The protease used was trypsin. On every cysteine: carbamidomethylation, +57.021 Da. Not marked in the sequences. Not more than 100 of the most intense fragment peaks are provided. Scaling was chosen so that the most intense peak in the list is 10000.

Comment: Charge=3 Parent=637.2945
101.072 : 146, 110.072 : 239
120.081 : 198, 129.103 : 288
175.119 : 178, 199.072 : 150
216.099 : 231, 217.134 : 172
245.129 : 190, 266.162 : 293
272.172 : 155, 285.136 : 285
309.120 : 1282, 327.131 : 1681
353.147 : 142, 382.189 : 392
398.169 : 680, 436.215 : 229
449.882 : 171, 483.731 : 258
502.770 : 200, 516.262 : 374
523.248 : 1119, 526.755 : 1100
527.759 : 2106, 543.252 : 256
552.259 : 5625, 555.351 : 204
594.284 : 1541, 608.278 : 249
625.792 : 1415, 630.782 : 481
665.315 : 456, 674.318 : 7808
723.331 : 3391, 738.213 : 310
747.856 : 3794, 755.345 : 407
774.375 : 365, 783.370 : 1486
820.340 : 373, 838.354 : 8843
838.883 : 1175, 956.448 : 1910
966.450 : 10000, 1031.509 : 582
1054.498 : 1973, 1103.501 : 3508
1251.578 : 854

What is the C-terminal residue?
R (arginine).

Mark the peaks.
{"175.119": "y1+", "436.215": "y4+", "523.248": "y5+", "594.284": "y6+", "723.331": "y7+", "838.354": "y8+", "966.450": "y9+", "483.731": "y9++", "1103.501": "y10+", "552.259": "y10++", "625.792": "y11++", "674.318": "y12++", "747.856": "y13++", "783.370": "y14++", "820.340": "y8-H2O+", "543.252": "y10-H2O++", "665.315": "y12-H2O++", "838.883": "y15-NH3++", "199.072": "b2-H2O+", "327.131": "b3-H2O+", "398.169": "b4-H2O+", "527.759": "b9-H2O++", "216.099": "int SQ", "217.134": "int FP-CO", "245.129": "int FP", "266.162": "int HK", "285.136": "int FH", "382.189": "int PFH", "101.072": "Q immonium", "110.072": "H immonium", "120.081": "F immonium"}

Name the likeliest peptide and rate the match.
1. ESQAFPFHKDEASSSSR (very strong)

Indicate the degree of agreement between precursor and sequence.
The m/z calculates to 637.2940, so the error is +0.8 ppm.